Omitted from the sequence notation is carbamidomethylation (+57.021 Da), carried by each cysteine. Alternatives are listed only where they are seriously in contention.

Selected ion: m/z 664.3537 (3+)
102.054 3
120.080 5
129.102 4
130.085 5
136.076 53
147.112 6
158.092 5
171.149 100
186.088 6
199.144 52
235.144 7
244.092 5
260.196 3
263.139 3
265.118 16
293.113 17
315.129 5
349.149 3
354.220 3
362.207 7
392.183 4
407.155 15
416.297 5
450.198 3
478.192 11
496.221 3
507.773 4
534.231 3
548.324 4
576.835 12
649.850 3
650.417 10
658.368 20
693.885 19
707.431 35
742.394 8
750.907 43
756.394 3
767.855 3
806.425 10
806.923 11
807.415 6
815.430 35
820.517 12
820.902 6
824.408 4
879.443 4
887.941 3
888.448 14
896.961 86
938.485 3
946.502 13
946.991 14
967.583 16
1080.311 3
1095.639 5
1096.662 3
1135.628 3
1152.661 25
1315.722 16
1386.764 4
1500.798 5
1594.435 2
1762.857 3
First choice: VVYENAYGQFIGPHRIK
Confidence: 99%
Elemental formula: C93H139N25O24; Calculated monoisotopic mass: 1990.0425 Da; Protein: Thioredoxin reductase 1, cytoplasmic (TXNRD1, Q16881); Location: 275-291; Species: Homo sapiens; Measured neutral mass: 1990.039 Da
Interpreted peaks: 102.054 [imm(E)]; 120.080 [imm(F)]; 129.102 [y(1)-H2O]; 130.085 [y(1)-NH3]; 136.076 [imm(Y)]; 147.112 [y(1)]; 158.092 [internal NA-CO]; 171.149 [a(2)]; 186.088 [internal NA]; 199.144 [b(2)]; 235.144 [internal VY-CO]; 244.092 [internal EN]; 260.196 [y(2)]; 263.139 [internal VY]; 265.118 [internal YE-CO]; 293.113 [internal YE]; 315.129 [internal ENA]; 349.149 [internal NAY]; 354.220 [y(6) 2+]; 362.207 [b(3)]; 392.183 [internal VYE]; 407.155 [internal YEN]; 416.297 [y(3)]; 478.192 [internal YENA]; 496.221 [internal YGQF]; 548.324 [y(9) 2+]; 576.835 [y(10) 2+]; 649.850 [y(11)-NH3 2+]; 658.368 [y(11) 2+]; 693.885 [y(12) 2+]; 707.431 [y(6)]; 742.394 [y(13)-NH3 2+]; 750.907 [y(13) 2+]; 806.425 [y(14)-H2O 2+]; 806.923 [y(14)-NH3 2+]; 815.430 [y(14) 2+]; 820.517 [y(7)]; 888.448 [y(15)-NH3 2+]; 896.961 [y(15) 2+]; 946.502 [y(16) 2+]; 967.583 [y(8)]; 1095.639 [y(9)]; 1135.628 [y(10)-NH3]; 1152.661 [y(10)]; 1315.722 [y(11)]; 1386.764 [y(12)]; 1500.798 [y(13)]

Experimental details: Sample species: Homo sapiens. Digestion of the proteins employed trypsin. The fragmentation method was HCD.